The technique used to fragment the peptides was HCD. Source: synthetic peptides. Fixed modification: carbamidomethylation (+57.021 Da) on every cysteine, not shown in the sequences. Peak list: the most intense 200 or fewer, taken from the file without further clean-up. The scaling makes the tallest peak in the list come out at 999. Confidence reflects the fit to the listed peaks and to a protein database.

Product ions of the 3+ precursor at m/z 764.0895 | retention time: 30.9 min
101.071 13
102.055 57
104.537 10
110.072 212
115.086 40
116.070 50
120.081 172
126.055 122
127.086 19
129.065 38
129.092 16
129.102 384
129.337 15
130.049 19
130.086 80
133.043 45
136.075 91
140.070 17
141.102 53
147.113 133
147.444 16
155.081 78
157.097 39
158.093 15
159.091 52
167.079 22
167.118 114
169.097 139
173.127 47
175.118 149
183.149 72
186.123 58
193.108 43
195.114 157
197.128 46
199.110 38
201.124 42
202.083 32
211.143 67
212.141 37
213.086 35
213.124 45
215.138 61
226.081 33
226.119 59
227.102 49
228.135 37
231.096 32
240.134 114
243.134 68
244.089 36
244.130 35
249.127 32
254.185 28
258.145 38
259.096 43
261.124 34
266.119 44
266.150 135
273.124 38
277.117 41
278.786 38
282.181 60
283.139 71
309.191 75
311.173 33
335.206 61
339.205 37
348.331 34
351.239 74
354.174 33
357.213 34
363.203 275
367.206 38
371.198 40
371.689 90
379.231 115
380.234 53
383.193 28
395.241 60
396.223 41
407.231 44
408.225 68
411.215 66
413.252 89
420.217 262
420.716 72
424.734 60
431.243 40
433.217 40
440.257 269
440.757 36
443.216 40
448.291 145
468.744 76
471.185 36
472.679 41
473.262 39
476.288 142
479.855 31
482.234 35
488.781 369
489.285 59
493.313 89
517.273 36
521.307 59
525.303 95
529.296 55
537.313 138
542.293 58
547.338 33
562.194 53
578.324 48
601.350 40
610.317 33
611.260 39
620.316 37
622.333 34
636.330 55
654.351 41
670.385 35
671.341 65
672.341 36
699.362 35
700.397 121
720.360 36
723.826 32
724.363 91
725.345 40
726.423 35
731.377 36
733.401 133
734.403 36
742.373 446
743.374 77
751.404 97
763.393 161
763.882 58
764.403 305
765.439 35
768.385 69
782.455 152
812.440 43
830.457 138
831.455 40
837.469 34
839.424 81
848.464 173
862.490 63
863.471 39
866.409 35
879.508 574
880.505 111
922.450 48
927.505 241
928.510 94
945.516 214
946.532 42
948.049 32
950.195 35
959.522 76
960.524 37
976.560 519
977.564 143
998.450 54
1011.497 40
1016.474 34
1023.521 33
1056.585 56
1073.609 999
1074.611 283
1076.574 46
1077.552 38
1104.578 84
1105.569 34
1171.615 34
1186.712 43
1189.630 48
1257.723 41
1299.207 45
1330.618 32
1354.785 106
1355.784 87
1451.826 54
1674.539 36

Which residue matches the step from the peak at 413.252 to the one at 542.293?
The observed gap, 129.041, agrees with the residue mass of glutamate (E), 129.043.

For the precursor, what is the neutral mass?
(m/z − 1.00728) × 3 = 2289.247 Da.

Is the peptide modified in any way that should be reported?
No, none to report.

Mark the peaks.
y1 +K: 147.113
y5: 529.296
y7 +PR: 782.455
y8 +P: 879.508
y8^2: 440.257
y9 +P: 976.560
y9^2: 488.781
y10 +P: 1073.609
y10^2: 537.313
y11 +L: 1186.712
y12 +A: 1257.723
y13 +P: 1354.785
y14 +P: 1451.826
y14^2: 726.423
b4: 413.252
b5 +E: 542.293
b6 +E: 671.341
b7 +A: 742.373
b7^2: 371.689
b8 +P: 839.424
b8^2: 420.217
b9^2 +P: 468.744
b10^2 +P: 517.273
b11 +A: 1104.578
y1-H2O: 129.102
y1-NH3: 130.086
y2-H2O: 244.130
y8-NH3: 862.490
y8-H2O^2: 431.243
y9-NH3: 959.522
y10-NH3: 1056.585
b3-NH3: 283.139
b4-H2O: 395.241
b4-NH3: 396.223
b7-H2O: 724.363
b7-NH3: 725.345
b8-H2O^2: 411.215
a11: 1076.574
AP-CO internal: 141.102
PP-CO internal: 167.118
AP internal: 169.097
LP-CO internal: 183.149
GK internal: 186.123
PP internal: 195.114
PV internal: 197.128
LP internal: 211.143
LE-CO internal: 215.138
LE internal: 243.134
APP internal: 266.150
PAL internal: 282.181
APPP internal: 363.203
PVAD internal: 383.193
LEEA internal: 443.216
PPPAL internal: 476.288
PPRPV internal: 547.338
imm. E: 102.055
b8^2 M+1: 420.716
y8^2 M+1: 440.757
y9^2 M+1: 489.285
b6 M+1: 672.341
b7 M+1: 743.374
y8 M+1: 880.505
y9-NH3 M+1: 960.524
y9 M+1: 977.564
y10 M+1: 1074.611
y13 M+1: 1355.784

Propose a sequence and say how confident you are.
NGKLEEAPPPALPPPPRPVADK [near certain, 99%]

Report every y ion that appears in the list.
y1, y5, y7, y8, y9, y10, y11, y12, y13 and y14.

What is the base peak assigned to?
Assignment for m/z 1073.609: y10, i.e. the last 10 residues (PPPPRPVADK), charge 1+.